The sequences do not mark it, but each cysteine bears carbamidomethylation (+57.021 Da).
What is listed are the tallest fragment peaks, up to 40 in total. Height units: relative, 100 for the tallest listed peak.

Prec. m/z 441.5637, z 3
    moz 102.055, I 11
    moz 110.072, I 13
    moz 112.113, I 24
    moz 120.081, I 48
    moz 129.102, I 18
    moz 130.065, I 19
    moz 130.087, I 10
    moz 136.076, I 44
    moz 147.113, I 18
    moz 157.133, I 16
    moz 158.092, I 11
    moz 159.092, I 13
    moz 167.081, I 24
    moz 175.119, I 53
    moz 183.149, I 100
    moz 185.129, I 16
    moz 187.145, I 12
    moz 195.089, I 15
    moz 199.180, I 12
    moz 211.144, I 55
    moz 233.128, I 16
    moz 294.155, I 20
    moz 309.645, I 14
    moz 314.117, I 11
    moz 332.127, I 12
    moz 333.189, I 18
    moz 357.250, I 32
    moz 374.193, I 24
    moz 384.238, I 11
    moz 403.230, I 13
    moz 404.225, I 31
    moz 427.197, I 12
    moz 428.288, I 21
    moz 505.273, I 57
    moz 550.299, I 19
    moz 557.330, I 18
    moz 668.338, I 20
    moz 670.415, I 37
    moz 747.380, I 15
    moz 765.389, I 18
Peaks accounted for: 102.06 (a1), 136.08 (imm Y), 158.09 (y1-NH3), 175.12 (y1), 314.12 (b3-H2O), 332.13 (b3), 333.19 (y3), 374.19 (y7-H2O^2), 404.23 (y4), 427.20 (b4-H2O), 505.27 (y5), 668.34 (y6), 747.38 (y7-H2O), 765.39 (y7)
Sequences that fit:
1. EMALLPYTASAR (0.99)
Modified residues: none | Molecular formula: C58H95N15O18S | Backbone bonds with an ion: 7 of 11 | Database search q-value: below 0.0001 | Source protein: Small ribosomal subunit protein bS18B (rpsR2, Q0RAR6)

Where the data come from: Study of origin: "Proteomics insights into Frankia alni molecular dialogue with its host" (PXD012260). Derived from Frankia alni ACN14a. Protein cleavage by trypsin. Note that the instrument was Q Exactive.